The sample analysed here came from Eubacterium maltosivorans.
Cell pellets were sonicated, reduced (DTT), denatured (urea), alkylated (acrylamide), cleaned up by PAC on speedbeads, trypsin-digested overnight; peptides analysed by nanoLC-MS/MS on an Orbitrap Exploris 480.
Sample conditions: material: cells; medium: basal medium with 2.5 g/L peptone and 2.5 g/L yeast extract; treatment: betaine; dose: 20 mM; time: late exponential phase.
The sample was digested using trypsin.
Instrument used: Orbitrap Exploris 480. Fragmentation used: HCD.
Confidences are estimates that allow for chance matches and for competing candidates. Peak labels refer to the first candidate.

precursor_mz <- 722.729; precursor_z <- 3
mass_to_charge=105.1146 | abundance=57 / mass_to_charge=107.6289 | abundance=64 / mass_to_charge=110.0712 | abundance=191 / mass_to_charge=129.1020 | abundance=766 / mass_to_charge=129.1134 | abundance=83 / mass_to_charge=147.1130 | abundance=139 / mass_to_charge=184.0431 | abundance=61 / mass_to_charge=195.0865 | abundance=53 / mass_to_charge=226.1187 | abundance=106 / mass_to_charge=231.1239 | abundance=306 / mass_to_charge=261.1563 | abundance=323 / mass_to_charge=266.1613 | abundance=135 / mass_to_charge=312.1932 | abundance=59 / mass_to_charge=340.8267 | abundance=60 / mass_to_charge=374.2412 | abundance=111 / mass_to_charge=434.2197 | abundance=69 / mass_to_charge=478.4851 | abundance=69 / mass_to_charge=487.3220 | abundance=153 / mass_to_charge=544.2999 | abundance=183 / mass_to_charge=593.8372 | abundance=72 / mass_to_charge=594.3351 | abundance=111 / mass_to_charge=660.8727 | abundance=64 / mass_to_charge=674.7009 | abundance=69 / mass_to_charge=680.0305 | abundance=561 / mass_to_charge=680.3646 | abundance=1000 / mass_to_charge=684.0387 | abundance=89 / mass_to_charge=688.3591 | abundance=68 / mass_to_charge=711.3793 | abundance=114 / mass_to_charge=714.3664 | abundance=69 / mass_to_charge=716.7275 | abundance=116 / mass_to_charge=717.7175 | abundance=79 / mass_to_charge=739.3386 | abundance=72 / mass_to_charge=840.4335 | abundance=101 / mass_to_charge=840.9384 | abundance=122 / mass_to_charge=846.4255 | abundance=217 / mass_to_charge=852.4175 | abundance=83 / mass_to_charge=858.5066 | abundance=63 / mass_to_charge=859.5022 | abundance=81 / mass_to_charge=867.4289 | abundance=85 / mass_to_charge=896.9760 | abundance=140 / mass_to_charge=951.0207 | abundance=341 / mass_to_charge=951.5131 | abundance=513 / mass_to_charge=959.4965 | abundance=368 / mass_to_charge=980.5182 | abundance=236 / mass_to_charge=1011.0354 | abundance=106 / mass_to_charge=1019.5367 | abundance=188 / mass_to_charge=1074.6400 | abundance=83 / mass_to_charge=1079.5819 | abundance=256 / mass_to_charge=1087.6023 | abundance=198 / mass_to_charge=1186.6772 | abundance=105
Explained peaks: {"H immonium": 110.07, "y1-H2O": 129.10, "y1": 147.11, "HG internal": 195.09, "y2": 261.16, "b2": 266.16, "y3": 374.24, "b9++": 434.22, "y4": 487.32, "y9++": 544.30, "y10++": 593.84, "b6": 594.34, "y19+++": 680.03, "y19+++ iso1": 680.36, "y6-NH3": 714.37, "p-H2O+++": 716.73, "b16++": 840.43, "b16++ iso1": 840.94, "y7": 846.43, "b9": 867.43, "b17++": 896.98, "y18++": 951.02, "y8": 959.50, "b10": 980.52, "y19-NH3++": 1011.04, "y19++": 1019.54, "b11": 1079.58, "y9": 1087.60, "y10": 1186.68}
Suggested sequence: KHGATVEGSIVKIDEDLLNK (confident)
Monoisotopic mass: 2165.1692 Da
Bonds covered: 12 of 19
Neutral mass: 2165.165 Da
Residues whose order the peaks leave open: G3-V6, E7-S9, D14-D16